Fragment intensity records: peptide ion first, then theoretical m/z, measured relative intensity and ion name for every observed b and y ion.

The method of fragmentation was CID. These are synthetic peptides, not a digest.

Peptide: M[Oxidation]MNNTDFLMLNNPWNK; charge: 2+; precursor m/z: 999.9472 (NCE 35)
279.083 1 b2
393.126 2 b3
447.235 5 y3
507.169 10 b4
544.288 59 y4
565.295 2 y9^2
608.217 11 b5
658.331 27 y5
696.342 1 y11^2
723.244 15 b6
772.374 43 y6
870.312 16 b7
885.458 47 y7
926.429 24 y15^2
983.396 100 b8
1016.498 35 y8
1114.437 9 b9
1129.582 23 y9
1227.521 11 b10
1276.651 12 y10
1341.564 12 b11
1391.678 7 y11
1455.607 13 b12
1492.725 4 y12
1552.659 4 b13
1606.768 3 y13
1720.811 1 y14
1738.739 1 b14
1852.781 1 b15

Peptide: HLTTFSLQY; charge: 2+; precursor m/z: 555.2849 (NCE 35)
182.081 31 y1
227.126 1 b4^2
251.150 1 b2
300.661 1 b5^2
310.140 29 y2
344.177 3 b6^2
352.198 2 b3
400.719 77 b7^2
423.224 7 y3
453.246 5 b4
464.748 58 b8^2
510.256 12 y4
600.314 26 b5
657.324 3 y5
687.346 40 b6
758.372 2 y6
800.430 59 b7
859.420 1 y7
928.489 100 b8
972.504 1 y8

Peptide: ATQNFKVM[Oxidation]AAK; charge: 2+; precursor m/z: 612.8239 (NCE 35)
173.092 1 b2
218.150 17 y2
268.149 1 y5^2
289.187 25 y3
301.151 6 b3
332.197 1 y6^2
345.682 1 b6^2
415.194 17 b4
436.222 38 y4
504.253 6 b9^2
526.781 100 y9^2
535.291 59 y5
539.771 14 b10^2
562.262 45 b5
577.305 78 y10^2
663.386 65 y6
690.357 7 b6
789.425 30 b7
810.454 50 y7
924.497 80 y8
936.461 12 b8
1007.498 19 b9
1052.556 11 y9
1078.535 56 b10

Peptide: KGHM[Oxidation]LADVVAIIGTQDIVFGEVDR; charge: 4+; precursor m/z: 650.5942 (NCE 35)
175.119 1 y1
186.124 1 b2
195.106 1 b5^3
195.111 1 y3^2
235.613 1 b4^2
257.127 1 b7^3
288.143 3 y5^2
290.146 5 y2
290.150 5 b8^3
292.155 1 b5^2
323.173 1 b9^3
323.183 1 b3
327.673 1 b6^2
361.677 16 y6^2
384.546 1 b11^3
385.187 2 b7^2
389.214 10 y3
411.211 6 y7^2
422.241 1 b12^3
434.721 5 b8^2
441.248 2 b13^3
470.218 3 b4
484.255 10 b9^2
517.617 3 b15^3
518.257 19 y4
519.774 19 b10^2
525.267 2 y9^2
555.959 17 b16^3
575.278 74 y5
576.316 100 b11^2
583.302 13 b5
589.296 12 y10^2
593.654 23 b17^3
626.677 40 b18^3
632.858 51 b12^2
654.339 1 b6
661.368 24 b13^2
668.331 14 y12^2
675.699 9 b19^3
694.707 13 b20^3
711.892 11 b14^2
722.347 77 y6
724.873 14 y13^2
769.366 5 b7
770.744 17 b22^3
775.922 4 b15^2
781.415 6 y14^2
805.418 5 y22^3
809.086 7 b23^3
816.933 5 y15^2
821.415 38 y7
824.425 13 y23^3
833.435 60 b16^2
866.467 2 y16^2
868.435 4 b8
889.977 69 b17^2
934.499 2 y8
939.511 80 b18^2
967.503 3 b9
973.515 1 y18^2
1013.046 2 b19^2
1038.540 3 b10
1041.556 1 b20^2
1049.526 4 y9
1065.576 1 y20^2
1106.078 3 b21^2
1151.624 2 b11
1155.612 1 b22^2
1177.585 1 y10
1236.134 1 y23^2
1264.708 1 b12
1278.632 1 y11
1321.730 1 b13
1335.654 1 y12
1422.777 1 b14
1561.822 1 y14
1632.859 1 y15

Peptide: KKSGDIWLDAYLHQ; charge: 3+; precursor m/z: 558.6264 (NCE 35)
199.113 1 y3^2
201.129 1 b4^2
257.197 2 b2
258.642 1 b5^2
280.645 1 y4^2
284.135 12 y2
315.184 1 b6^2
316.164 1 y5^2
344.229 1 b3
373.677 3 y6^2
397.219 15 y3
401.251 1 b4
408.224 29 b7^2
464.766 69 b8^2
516.278 7 b5
522.280 50 b9^2
523.259 18 y8^2
560.283 2 y4
579.801 2 y9^2
629.362 20 b6
631.320 36 y5
637.314 1 y10^2
639.330 12 b11^2
665.825 1 y11^2
695.872 11 b12^2
709.341 1 y12^2
746.347 100 y6
764.401 26 b13^2
773.388 8 y13^2
815.441 22 b7
859.431 28 y7
928.525 6 b8
1043.552 1 b9
1045.510 2 y8
1114.589 1 b10
1158.594 1 y9
1273.621 1 y10
1277.652 1 b11
1390.737 1 b12

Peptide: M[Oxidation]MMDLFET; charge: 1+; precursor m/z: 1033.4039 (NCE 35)
396.177 1 y3
410.124 5 b3
509.261 1 y4
525.151 16 b4
624.288 1 y5
638.235 31 b5
755.328 6 y6
785.303 61 b6
886.369 9 y7
914.346 100 b7

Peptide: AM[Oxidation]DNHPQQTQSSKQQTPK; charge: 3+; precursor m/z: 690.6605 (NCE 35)
219.080 1 b2
244.166 8 y2
293.108 1 b5^2
301.169 1 y5^2
334.107 3 b3
341.634 1 b6^2
345.213 4 y3
365.216 2 y6^2
408.732 3 y7^2
448.150 4 b4
452.248 6 y8^2
469.693 5 b8^2
473.272 2 y4
516.278 2 y9^2
520.217 4 b9^2
566.801 8 y10^2
584.246 8 b10^2
585.209 31 b5
601.330 14 y5
627.762 6 b11^2
630.831 7 y11^2
671.278 10 b12^2
682.261 4 b6
729.425 9 y6
743.386 100 y13^2
810.320 7 b7
811.916 11 y14^2
816.457 14 y7
863.384 7 b15^2
868.937 11 y15^2
903.489 25 y8
913.908 28 b16^2
926.451 37 y16^2
938.378 9 b8
962.434 2 b17^2
1031.548 6 y9
1039.426 4 b9
1132.596 2 y10
1167.485 6 b10
1254.517 1 b11
1260.654 1 y11
1341.549 2 b12
1469.644 1 b13
1485.766 1 y13

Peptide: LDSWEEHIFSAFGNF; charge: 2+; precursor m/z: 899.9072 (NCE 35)
280.129 3 y2
316.150 1 b3
337.151 10 y3
449.190 1 b7^2
484.219 25 y4
502.230 1 b4
505.733 1 b8^2
520.253 1 y9^2
555.256 7 y5
579.267 1 b9^2
622.783 1 b10^2
631.272 4 b5
642.288 18 y6
649.296 6 y11^2
731.836 19 b12^2
760.315 9 b6
760.346 9 b13^2
789.357 10 y7
897.374 1 b7
902.441 1 y8
1010.458 34 b8
1039.500 5 y9
1157.526 100 b9
1168.542 6 y10
1244.558 36 b10
1297.585 46 y11
1315.595 86 b11
1462.664 86 b12
1483.664 1 y12
1519.685 14 b13
1570.696 1 y13
1633.728 1 b14
1685.723 1 y14

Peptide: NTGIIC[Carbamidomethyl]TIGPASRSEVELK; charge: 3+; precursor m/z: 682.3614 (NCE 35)
216.098 4 b2
260.197 3 y2
273.119 6 b3
309.179 1 y5^2
386.203 7 b4
389.239 1 y3
430.745 2 y7^2
474.261 3 y8^2
488.308 3 y4
499.287 4 b5
558.306 19 y10^2
586.817 22 y11^2
617.350 7 y5
643.359 12 y12^2
659.318 16 b6
671.351 40 b13^2
693.883 9 y13^2
704.383 5 y6
714.867 5 b14^2
760.366 6 b7
773.898 53 y14^2
779.388 7 b15^2
830.440 100 y15^2
860.484 7 y7
873.450 9 b8
886.982 15 y16^2
915.493 70 y17^2
930.471 8 b9
947.516 2 y8
949.986 9 b18^2
966.017 5 y18^2
1018.553 1 y9
1027.524 1 b10
1098.561 1 b11
1115.605 1 y10
1172.627 1 y11
1285.711 1 y12
1386.759 1 y13

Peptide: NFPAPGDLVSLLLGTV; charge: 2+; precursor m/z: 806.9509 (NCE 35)
262.119 78 b2
276.155 3 y3
359.171 34 b3
389.239 34 y4
430.208 56 b4
502.324 11 y5
527.261 24 b5
584.283 21 b6
615.408 28 y6
699.310 35 b7
702.440 86 y7
911.462 52 b9
914.592 5 y9
998.494 17 b10
1086.641 12 y11
1111.578 38 b11
1183.693 100 y12
1224.662 44 b12
1254.730 5 y13
1337.746 28 b13
1351.783 71 y14
1394.768 8 b14

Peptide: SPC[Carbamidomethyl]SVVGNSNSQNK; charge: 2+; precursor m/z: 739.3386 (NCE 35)
261.156 4 y2
345.123 4 b3
389.214 2 y3
396.186 1 y7^2
432.155 4 b4
474.231 1 y9^2
476.246 9 y4
523.765 1 y10^2
531.223 21 b5
567.281 1 y11^2
590.289 6 y5
630.292 32 b6
647.296 12 y12^2
677.321 16 y6
687.313 5 b7
695.823 8 y13^2
791.364 16 y7
801.356 6 b8
848.386 100 y8
888.388 3 b9
947.454 91 y9
1002.431 3 b10
1046.522 10 y10
1089.463 2 b11
1133.555 15 y11
1217.521 3 b12
1293.585 5 y12
1331.564 2 b13

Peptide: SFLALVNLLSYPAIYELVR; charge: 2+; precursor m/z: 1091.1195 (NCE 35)
348.192 1 b3
387.271 1 y3
419.229 1 b4
516.314 4 y4
532.313 2 b5
562.311 1 y9^2
631.381 3 b6
662.369 1 y11^2
679.377 14 y5
745.424 2 b7
775.932 1 y13^2
792.461 3 y6
825.467 1 y14^2
858.508 11 b8
863.499 7 y7
917.527 1 y16^2
960.551 100 y8
971.592 16 b9
1047.604 2 y18^2
1058.625 17 b10
1123.615 50 y9
1210.647 51 y10
1221.688 9 b11
1318.741 1 b12
1323.731 26 y11
1389.778 1 b13
1436.815 4 y12
1502.862 3 b14
1550.858 9 y13
1649.926 2 y14
1665.925 1 b15
1763.010 1 y15
1794.968 1 b16
1834.047 1 y16
1908.052 1 b17